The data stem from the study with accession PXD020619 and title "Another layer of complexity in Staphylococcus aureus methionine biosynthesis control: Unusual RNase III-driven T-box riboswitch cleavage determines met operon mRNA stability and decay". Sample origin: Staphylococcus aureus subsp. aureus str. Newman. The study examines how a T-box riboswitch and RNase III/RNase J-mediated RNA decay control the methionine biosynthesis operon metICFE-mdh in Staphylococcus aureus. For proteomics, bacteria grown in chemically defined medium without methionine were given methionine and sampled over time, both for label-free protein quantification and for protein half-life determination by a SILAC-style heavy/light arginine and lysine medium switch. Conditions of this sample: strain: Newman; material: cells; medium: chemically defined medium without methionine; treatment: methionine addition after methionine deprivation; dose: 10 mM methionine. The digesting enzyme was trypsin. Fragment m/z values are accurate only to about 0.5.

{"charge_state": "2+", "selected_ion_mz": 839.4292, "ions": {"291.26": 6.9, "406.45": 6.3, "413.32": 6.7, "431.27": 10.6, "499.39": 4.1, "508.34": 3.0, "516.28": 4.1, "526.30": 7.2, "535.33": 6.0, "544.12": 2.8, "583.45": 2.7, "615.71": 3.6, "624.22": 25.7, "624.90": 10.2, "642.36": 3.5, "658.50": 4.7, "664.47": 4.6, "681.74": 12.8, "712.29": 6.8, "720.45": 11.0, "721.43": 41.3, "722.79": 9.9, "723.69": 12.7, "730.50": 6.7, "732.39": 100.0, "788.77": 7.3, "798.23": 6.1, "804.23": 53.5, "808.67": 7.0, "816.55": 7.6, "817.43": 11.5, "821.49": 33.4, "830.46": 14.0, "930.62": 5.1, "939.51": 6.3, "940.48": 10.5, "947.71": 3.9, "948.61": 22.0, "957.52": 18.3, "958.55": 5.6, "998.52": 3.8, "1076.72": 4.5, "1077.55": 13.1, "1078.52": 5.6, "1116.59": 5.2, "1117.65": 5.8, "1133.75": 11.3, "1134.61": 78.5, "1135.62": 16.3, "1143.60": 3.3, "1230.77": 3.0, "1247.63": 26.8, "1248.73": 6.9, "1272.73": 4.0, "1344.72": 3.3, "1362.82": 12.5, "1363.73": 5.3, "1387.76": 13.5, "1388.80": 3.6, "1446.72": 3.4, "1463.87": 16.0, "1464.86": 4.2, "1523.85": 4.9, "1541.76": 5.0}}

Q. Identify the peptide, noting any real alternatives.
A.
- TLTDLGENIGEEDK[Label:13C(6)15N(2)]K[Label:13C(6)15N(2)] (0.99)

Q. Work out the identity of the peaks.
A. 291.26 -> y2, 406.45 -> y3, 535.33 -> y4, 664.47 -> y5, 721.43 -> y6, 948.61 -> y8, 1077.55 -> y9, 1134.61 -> y10, 1247.63 -> y11, 624.22 -> y11 2+, 1362.82 -> y12, 681.74 -> y12 2+, 1463.87 -> y13, 732.39 -> y13 2+, 431.27 -> b4, 730.50 -> b7, 957.52 -> b9, 1143.60 -> b11, 1272.73 -> b12, 1387.76 -> b13, 1523.85 -> b14, 817.43 -> y7-NH3, 930.62 -> y8-H2O, 1116.59 -> y10-H2O, 1117.65 -> y10-NH3, 1230.77 -> y11-NH3, 1344.72 -> y12-H2O, 1446.72 -> y13-NH3, 723.69 -> y13-H2O 2+, 413.32 -> b4-H2O, 526.30 -> b5-H2O, 583.45 -> b6-H2O, 712.29 -> b7-H2O, 939.51 -> b9-H2O, 940.48 -> b9-NH3, 516.28 -> a5, 830.46 -> p-H2O 2+, 958.55 -> b9 isotope, 1078.52 -> y9 isotope, 1135.62 -> y10 isotope, 1248.73 -> y11 isotope, 1363.73 -> y12 isotope, 1388.80 -> b13 isotope, 1464.86 -> y13 isotope

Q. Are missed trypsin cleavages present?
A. Zero.

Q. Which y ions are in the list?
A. y2, y3, y4, y5, y6, y8, y9, y10, y11, y12 and y13.

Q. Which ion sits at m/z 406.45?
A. What appears at m/z 406.45 is y3, namely the last 3 residues (DKK), charge 1+.